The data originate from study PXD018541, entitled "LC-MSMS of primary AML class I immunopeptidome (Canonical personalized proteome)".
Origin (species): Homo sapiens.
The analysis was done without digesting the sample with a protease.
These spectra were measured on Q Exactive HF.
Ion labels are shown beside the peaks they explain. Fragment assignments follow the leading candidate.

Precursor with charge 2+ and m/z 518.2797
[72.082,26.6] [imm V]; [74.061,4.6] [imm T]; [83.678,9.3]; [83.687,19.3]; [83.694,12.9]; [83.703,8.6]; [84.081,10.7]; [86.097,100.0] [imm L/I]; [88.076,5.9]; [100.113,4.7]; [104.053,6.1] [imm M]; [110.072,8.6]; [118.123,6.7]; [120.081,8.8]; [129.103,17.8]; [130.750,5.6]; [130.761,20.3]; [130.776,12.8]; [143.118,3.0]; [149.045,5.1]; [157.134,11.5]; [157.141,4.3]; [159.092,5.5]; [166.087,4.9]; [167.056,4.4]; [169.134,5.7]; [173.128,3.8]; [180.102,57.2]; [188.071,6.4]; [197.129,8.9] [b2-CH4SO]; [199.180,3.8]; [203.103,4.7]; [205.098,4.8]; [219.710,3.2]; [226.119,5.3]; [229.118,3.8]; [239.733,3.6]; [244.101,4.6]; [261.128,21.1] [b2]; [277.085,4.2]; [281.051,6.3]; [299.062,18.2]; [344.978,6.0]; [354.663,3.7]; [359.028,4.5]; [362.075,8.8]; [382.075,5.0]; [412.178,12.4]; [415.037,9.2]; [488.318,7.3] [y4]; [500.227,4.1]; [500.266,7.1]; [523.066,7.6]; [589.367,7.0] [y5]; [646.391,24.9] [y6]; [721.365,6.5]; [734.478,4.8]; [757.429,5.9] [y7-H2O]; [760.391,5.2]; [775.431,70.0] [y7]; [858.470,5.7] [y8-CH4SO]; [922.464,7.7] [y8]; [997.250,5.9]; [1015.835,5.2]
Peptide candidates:
1. IM(+15.99)EGTLTRV, 99%
Mods: oxidation on M2; Formula: C43H78N12O15S; Monoisotopic mass: 1034.5430 Da; Precursor mass error: +1.8 ppm; Explained intensity: 41%; Cleavages seen: 5 of 8; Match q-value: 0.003; Protein: Son of sevenless homolog 1 (SOS1, Q07889); Organism: Homo sapiens; Precursor neutral mass: 1034.545 Da; Order taken from the database: L6-V9